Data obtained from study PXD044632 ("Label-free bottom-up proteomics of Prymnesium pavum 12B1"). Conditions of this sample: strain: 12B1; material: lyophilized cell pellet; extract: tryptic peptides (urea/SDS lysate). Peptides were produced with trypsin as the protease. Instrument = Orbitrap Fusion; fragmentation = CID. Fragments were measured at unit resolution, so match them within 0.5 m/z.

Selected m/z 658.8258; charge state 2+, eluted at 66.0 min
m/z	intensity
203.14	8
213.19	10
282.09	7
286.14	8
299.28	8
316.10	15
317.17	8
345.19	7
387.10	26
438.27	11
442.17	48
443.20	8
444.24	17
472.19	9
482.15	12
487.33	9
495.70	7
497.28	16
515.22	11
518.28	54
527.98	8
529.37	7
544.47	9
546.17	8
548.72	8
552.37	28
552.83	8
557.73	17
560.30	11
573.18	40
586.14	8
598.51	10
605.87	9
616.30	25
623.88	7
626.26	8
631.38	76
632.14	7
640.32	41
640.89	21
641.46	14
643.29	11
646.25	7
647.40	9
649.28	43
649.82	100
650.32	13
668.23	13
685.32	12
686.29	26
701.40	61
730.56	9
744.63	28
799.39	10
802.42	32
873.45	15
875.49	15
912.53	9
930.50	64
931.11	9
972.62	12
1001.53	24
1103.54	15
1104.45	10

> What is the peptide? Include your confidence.
[Gln->pyro-Glu]-QNTDMLLGDAKK
Certainty: high, 98%

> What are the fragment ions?
- y8^2+, 438.27
- b4, 442.17
- y4-NH3, 444.24
- y9^2+, 495.70
- y5, 518.28
- b5, 573.18
- y6, 631.38
- p-H2O^2+, 649.82
- b6-H2O, 668.23
- b6, 686.29
- b7, 799.39
- y8, 875.49

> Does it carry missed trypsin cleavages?
1 left uncut: after K11.

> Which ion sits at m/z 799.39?
m/z 799.39 represents b7, namely the first 7 residues (QNTDMLL), charge 1+.